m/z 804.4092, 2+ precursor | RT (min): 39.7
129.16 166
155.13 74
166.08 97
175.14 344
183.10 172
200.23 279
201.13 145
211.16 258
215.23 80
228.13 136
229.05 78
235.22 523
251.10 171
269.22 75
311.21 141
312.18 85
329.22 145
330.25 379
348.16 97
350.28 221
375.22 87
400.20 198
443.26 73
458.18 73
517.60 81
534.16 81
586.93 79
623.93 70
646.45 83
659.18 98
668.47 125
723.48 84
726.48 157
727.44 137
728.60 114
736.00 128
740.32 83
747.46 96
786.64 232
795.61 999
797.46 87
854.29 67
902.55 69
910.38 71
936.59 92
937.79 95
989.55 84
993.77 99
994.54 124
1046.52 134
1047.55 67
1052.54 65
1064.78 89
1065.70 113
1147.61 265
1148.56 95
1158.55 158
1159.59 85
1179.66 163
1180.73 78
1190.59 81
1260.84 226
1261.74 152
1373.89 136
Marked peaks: y1 +R = 175.14 | y7 = 902.55 | y8 +S = 989.55 | y9 +G = 1046.52 | y10 +T = 1147.61 | y11 +I = 1260.84 | y12 +L = 1373.89 | y13 2+ +P = 736.00 | b2 +HP = 235.22 | b3 +L = 348.16 | b3-H2O = 330.25 | parent-H2O 2+ = 795.61 | y9 isotope = 1047.55 | y10 isotope = 1148.56 | y11 isotope = 1261.74
What it could be:
  HPLITGSWATTMHR: 0.99
Mods: none
Molecular formula: C71H110N22O19S
Monoisotopic mass: 1606.8038 Da
Bonds covered: 8 of 13

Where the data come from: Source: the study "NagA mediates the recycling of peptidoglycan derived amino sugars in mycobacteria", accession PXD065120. Sampled organism(s): Mycolicibacterium smegmatis. Sample details: material: whole cells; medium: Middlebrook 7H9; time: mid-exponential phase (OD600 0.8); genotype: wild type. Protein digestion was performed with trypsin. Instrument = Orbitrap Fusion. Fragments were measured at unit resolution, so match them within 0.5 m/z.